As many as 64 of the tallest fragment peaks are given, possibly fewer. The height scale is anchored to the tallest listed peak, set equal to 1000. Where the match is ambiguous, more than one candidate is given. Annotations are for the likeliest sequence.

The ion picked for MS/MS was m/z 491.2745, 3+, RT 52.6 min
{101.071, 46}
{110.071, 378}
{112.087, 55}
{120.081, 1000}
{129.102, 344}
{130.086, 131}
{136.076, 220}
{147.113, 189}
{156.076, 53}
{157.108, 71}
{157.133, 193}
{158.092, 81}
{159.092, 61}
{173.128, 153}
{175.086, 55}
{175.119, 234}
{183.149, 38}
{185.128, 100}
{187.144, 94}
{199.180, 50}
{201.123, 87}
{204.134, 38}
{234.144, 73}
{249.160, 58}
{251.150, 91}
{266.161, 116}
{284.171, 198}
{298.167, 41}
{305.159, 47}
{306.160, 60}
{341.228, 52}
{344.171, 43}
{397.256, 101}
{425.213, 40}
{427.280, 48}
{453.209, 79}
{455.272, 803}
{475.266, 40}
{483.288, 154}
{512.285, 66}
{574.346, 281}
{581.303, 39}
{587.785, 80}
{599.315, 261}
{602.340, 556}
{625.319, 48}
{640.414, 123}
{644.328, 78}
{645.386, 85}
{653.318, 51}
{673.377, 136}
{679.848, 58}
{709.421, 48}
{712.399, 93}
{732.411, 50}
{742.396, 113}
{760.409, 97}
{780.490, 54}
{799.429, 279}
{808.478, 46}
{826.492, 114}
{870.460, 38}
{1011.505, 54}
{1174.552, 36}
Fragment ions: [(147.113, "y1"), (284.171, "y2"), (397.256, "y3"), (512.285, "y4"), (599.315, "y5"), (712.399, "y6"), (799.429, "y7"), (870.460, "y8"), (341.228, "b3"), (455.272, "b4"), (602.340, "b5"), (673.377, "b6"), (760.409, "b7"), (129.102, "y1-H2O"), (130.086, "y1-NH3"), (266.161, "y2-H2O"), (581.303, "y5-H2O"), (742.396, "b7-H2O"), (427.280, "a4"), (574.346, "a5"), (645.386, "a6"), (732.411, "a7"), (157.133, "int. LA-CO"), (173.128, "int. SL-CO"), (185.128, "int. LA"), (201.123, "int. SL"), (251.150, "int. LH"), (453.209, "int. SDLH"), (110.071, "immonium H"), (112.087, "immonium R-NH3"), (120.081, "immonium F")]
Best hit: RLANFASLSDLHK
Confidence: very high
Chemical formula: C65H106N20O19 | Theoretical neutral mass: 1470.7943 Da | Precursor mass error: +5.0 ppm | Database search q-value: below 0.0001 | From protein: Acyl-coenzyme A diphosphatase NUDT19 (NUDT19, A8MXV4) | Position in protein: 266-278 | Species: Homo sapiens | Measured neutral mass: 1470.802 Da | Order not shown by the fragments: R1-A3

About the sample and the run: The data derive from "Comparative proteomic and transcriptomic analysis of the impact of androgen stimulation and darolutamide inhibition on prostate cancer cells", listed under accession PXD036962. Sample organism: Homo sapiens. Experimental condition: strain: VCaP; material: prostate cancer cell line. The digestion used trypsin. How were the spectra acquired? On Q Exactive Plus, using HCD.